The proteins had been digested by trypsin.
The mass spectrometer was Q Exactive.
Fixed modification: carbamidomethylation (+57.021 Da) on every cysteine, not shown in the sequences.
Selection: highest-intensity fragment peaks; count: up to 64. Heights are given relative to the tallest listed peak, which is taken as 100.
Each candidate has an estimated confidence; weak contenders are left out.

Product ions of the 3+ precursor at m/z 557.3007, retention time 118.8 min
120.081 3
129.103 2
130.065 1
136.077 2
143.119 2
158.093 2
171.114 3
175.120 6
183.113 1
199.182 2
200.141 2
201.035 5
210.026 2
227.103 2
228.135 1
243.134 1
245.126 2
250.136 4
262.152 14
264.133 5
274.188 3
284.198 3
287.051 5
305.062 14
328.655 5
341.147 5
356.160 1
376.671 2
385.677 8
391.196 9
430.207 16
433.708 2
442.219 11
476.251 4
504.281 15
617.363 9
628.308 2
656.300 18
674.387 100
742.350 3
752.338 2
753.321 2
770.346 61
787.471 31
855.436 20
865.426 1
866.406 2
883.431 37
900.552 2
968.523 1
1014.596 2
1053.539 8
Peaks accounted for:
| m/z | ion |
|---|---|
| 175.120 | y1 +R |
| 262.152 | y2 +S |
| 391.196 | y3 +E |
| 504.281 | y4 +L |
| 617.363 | y5 +L |
| 674.387 | y6 +G |
| 787.471 | y7 +I |
| 900.552 | y8 +L |
| 1014.596 | y9 +N |
| 430.207 | b4 |
| 264.133 | b5^2+ +P |
| 656.300 | b6 +E |
| 328.655 | b6^2+ |
| 770.346 | b7 +N |
| 385.677 | b7^2+ |
| 883.431 | b8 +L |
| 442.219 | b8^2+ |
| 1053.539 | b10 +IG |
| 158.093 | y1-NH3 |
| 245.126 | y2-NH3 |
| 752.338 | b7-H2O |
| 753.321 | b7-NH3 |
| 376.671 | b7-H2O^2+ |
| 865.426 | b8-H2O |
| 866.406 | b8-NH3 |
| 433.708 | b8-NH3^2+ |
| 628.308 | a6 |
| 742.350 | a7 |
| 855.436 | a8 |
| 143.119 | internal IG-CO |
| 171.114 | internal IG |
| 200.141 | internal NL-CO |
| 227.103 | internal PE |
| 228.135 | internal NL |
| 243.134 | internal LE |
| 284.198 | internal LIG |
| 341.147 | internal PEN |
Hits:
1. RGDTPENLIGLLESR (confidence 99%)
Molecular formula: C70H120N22O25 | Calculated mass: 1668.8795 Da | Mass error: +0.5 ppm | Intensity explained: 89% | Backbone bonds with an ion: 11 of 14 | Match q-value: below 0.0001